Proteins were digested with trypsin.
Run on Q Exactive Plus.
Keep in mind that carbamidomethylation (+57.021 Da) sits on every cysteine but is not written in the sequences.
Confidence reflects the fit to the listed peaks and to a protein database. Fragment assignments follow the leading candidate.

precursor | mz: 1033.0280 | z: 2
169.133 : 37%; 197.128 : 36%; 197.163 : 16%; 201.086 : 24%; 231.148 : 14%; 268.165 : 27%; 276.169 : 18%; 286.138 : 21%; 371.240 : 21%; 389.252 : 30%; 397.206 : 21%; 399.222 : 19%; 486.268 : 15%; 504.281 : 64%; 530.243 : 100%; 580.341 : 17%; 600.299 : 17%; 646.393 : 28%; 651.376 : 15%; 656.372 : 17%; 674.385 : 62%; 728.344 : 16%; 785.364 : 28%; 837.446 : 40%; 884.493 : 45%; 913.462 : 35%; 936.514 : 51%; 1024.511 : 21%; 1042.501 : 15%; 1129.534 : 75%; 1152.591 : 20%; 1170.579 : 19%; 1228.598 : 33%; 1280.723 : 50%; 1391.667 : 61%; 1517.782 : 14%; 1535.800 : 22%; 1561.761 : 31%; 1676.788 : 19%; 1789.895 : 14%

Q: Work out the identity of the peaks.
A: 530.24 y_5 | 1129.53 y_11 | 504.28 b_4 | 674.39 b_6 | 1391.67 y_13 | 936.51 b_8 | 837.45 b_7 | 169.13 internal-PV-CO | 197.13 internal-PV | 913.46 y_9 | 1228.60 y_12 | 1561.76 y_15 | 389.25 b_3 | 646.39 a_6 | 785.36 y_8 | 268.17 internal-PVA | 201.09 internal-AE | 1535.80 b_14 | 1024.51 precursor-NH3^2 | 371.24 b_3-H2O | 286.14 internal-LDG | 397.21 internal-PVAE | 1152.59 b_10 | 1676.79 y_16 | 399.22 internal-LDGI | 276.17 b_2 | 656.37 b_6-H2O | 728.34 y_7 | 486.27 b_4-H2O | 1042.50 y_10 | 1517.78 b_14-H2O | 1789.90 y_17

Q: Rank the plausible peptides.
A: KFLDGIYVSEKGPTPVAED
Reliability: 0.99
Could also be: none found